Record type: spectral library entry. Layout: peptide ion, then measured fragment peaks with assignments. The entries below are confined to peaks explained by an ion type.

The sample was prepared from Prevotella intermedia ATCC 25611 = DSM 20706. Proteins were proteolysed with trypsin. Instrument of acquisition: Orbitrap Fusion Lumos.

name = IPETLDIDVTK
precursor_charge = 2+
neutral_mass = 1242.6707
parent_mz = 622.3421
# Ion m/z|Int.|label
86.096|3672|immonium L/I
102.055|575|immonium E
129.102|3820|y1-H2O+
130.086|981|y1-NH3+
147.113|2109|y1+
183.149|1334|a2+
197.128|445|internal TL-H2O
199.108|2883|internal PE-CO
201.123|491|internal VT
211.144|1174|b2+
215.139|466|internal TL
227.103|4072|internal PE
229.118|491|internal LD
230.150|536|y2-H2O+
248.161|1988|y2+
310.140|418|internal PET-H2O
328.151|1737|internal PET
330.166|462|internal TLD
340.186|473|b3+
344.145|399|internal DID
347.229|1645|y3+
441.234|534|b4+
462.256|1290|y4+
556.262|1132|internal PETLD
556.796|3435|y10-H2O++
565.801|9999|y10++
575.341|2167|y5+
669.345|566|b6+
690.368|2510|y6+
803.451|2049|y7+
897.458|518|b8+
904.499|7118|y8+
1015.531|1195|y9-H2O+
1033.542|4130|y9+
1130.593|2302|y10+
Est. probability: 0.99